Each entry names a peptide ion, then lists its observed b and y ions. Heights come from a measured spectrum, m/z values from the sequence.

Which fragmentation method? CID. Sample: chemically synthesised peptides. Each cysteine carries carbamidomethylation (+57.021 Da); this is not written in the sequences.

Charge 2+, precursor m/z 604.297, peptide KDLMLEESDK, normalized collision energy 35
	244.129 13 <b(2)>
	262.140 12 <y(2)>
	301.173 3 <b(5)²⁺>
	304.132 4 <y(5)²⁺>
	349.172 3 <y(3)>
	357.213 10 <b(3)>
	426.194 4 <y(7)²⁺>
	430.215 8 <b(7)²⁺>
	478.214 7 <y(4)>
	482.736 98 <y(8)²⁺>
	488.254 21 <b(4)>
	531.245 23 <b(9)²⁺>
	540.250 100 <y(9)²⁺>
	607.257 1 <y(5)>
	720.341 16 <y(6)>
	730.380 9 <b(6)>
	851.382 7 <y(7)>
	859.423 3 <b(7)>
	946.455 5 <b(8)>
	964.466 73 <y(8)>
	1061.482 25 <b(9)>
	1079.493 29 <y(9)>

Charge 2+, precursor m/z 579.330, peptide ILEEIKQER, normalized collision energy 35
	175.119 6 <y(1)>
	227.175 21 <b(2)>
	280.661 1 <y(4)²⁺>
	304.162 9 <y(2)>
	337.203 7 <y(5)²⁺>
	356.218 10 <b(3)>
	401.725 6 <y(6)²⁺>
	427.753 1 <b(7)²⁺>
	432.220 46 <y(3)>
	466.246 54 <y(7)²⁺>
	485.261 29 <b(4)>
	492.274 1 <b(8)²⁺>
	522.788 100 <y(8)²⁺>
	560.315 72 <y(4)>
	598.345 9 <b(5)>
	673.399 54 <y(5)>
	726.440 2 <b(6)>
	802.442 51 <y(6)>
	854.498 5 <b(7)>
	931.484 91 <y(7)>
	983.541 10 <b(8)>
	1044.568 6 <y(8)>

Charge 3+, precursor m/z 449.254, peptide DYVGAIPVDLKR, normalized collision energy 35
	152.111 1 <y(2)²⁺>
	175.119 1 <y(1)>
	266.166 1 <y(4)²⁺>
	279.098 24 <b(2)>
	303.214 1 <y(2)>
	364.227 4 <y(6)²⁺>
	378.166 17 <b(3)>
	416.298 1 <y(3)>
	420.769 6 <y(7)²⁺>
	435.187 2 <b(4)>
	456.287 2 <y(8)²⁺>
	484.798 100 <y(9)²⁺>
	506.225 2 <b(5)>
	531.325 1 <y(4)>
	534.332 65 <y(10)²⁺>
	615.864 1 <y(11)²⁺>
	619.309 1 <b(6)>
	630.393 1 <y(5)>
	716.361 1 <b(7)>
	727.446 1 <y(6)>
	815.430 1 <b(8)>
	911.567 1 <y(8)>
	930.457 1 <b(9)>

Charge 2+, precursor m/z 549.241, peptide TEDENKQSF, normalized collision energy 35
	166.086 21 <y(1)>
	231.098 39 <b(2)>
	253.118 64 <y(2)>
	255.140 2 <y(4)²⁺>
	312.161 2 <y(5)²⁺>
	346.124 19 <b(3)>
	359.156 4 <b(6)²⁺>
	376.682 19 <y(6)²⁺>
	381.177 15 <y(3)>
	423.185 22 <b(7)²⁺>
	434.196 3 <y(7)²⁺>
	466.701 100 <b(8)²⁺>
	475.167 72 <b(4)>
	498.717 17 <y(8)²⁺>
	509.272 29 <y(4)>
	589.210 6 <b(5)>
	623.315 48 <y(5)>
	717.305 19 <b(6)>
	752.357 17 <y(6)>
	845.364 71 <b(7)>
	867.384 64 <y(7)>
	932.396 45 <b(8)>
	996.427 1 <y(8)>

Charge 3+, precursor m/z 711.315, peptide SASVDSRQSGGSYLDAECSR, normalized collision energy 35
	246.108 3 <b(3)>
	262.151 2 <y(2)>
	276.116 2 <y(4)²⁺>
	311.634 4 <y(5)²⁺>
	345.177 5 <b(4)>
	352.172 1 <b(7)²⁺>
	369.148 5 <y(6)²⁺>
	416.201 9 <b(8)²⁺>
	422.182 23 <y(3)>
	425.690 19 <y(7)²⁺>
	459.717 3 <b(9)²⁺>
	460.204 8 <b(5)>
	488.228 7 <b(10)²⁺>
	507.221 19 <y(8)²⁺>
	516.739 11 <b(11)²⁺>
	547.236 3 <b(6)>
	551.224 47 <y(4)>
	560.255 24 <b(12)²⁺>
	579.248 14 <y(10)²⁺>
	622.261 53 <y(5)>
	641.787 33 <b(13)²⁺>
	651.275 11 <y(12)²⁺>
	703.337 95 <b(7)>
	715.304 1 <y(13)²⁺>
	737.288 100 <y(6)>
	755.842 31 <b(15)²⁺>
	791.361 15 <b(16)²⁺>
	793.355 7 <y(14)²⁺>
	831.396 15 <b(8)>
	836.871 24 <y(15)²⁺>
	850.372 58 <y(7)>
	855.882 32 <b(17)²⁺>
	918.428 14 <b(9)>
	935.897 13 <b(18)²⁺>
	943.919 15 <y(17)²⁺>
	975.449 12 <b(10)>
	979.413 14 <b(19)²⁺>
	987.435 35 <y(18)²⁺>
	1013.436 14 <y(8)>
	1022.953 3 <y(19)²⁺>
	1032.470 10 <b(11)>
	1100.468 4 <y(9)>
	1119.503 11 <b(12)>
	1157.489 4 <y(10)>
	1214.511 3 <y(11)>
	1282.566 3 <b(13)>
	1395.650 1 <b(14)>

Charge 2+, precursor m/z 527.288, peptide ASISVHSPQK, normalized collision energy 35
	159.076 2 <b(2)>
	272.160 2 <b(3)>
	275.171 3 <y(2)>
	298.661 7 <y(5)²⁺>
	348.195 4 <y(6)²⁺>
	359.193 8 <b(4)>
	372.224 34 <y(3)>
	390.206 1 <b(8)²⁺>
	391.711 35 <y(7)²⁺>
	448.253 79 <y(8)²⁺>
	454.235 2 <b(9)²⁺>
	458.261 6 <b(5)>
	459.256 86 <y(4)>
	491.769 36 <y(9)²⁺>
	595.320 46 <b(6)>
	596.315 100 <y(5)>
	682.352 23 <b(7)>
	695.383 35 <y(6)>
	779.405 2 <b(8)>
	782.416 94 <y(7)>
	895.500 12 <y(8)>
	907.463 25 <b(9)>
	982.532 1 <y(9)>

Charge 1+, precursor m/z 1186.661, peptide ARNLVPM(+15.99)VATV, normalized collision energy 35
	342.188 5 <b(3)>
	455.272 14 <b(4)>
	536.275 2 <y(5)>
	554.341 48 <b(5)>
	633.328 100 <y(6)>
	651.394 3 <b(6)>
	732.396 9 <y(7)>
	798.429 16 <b(7)>
	845.480 1 <y(8)>
	897.497 13 <b(8)>
	959.523 8 <y(9)>
	968.535 12 <b(9)>
	1069.582 31 <b(10)>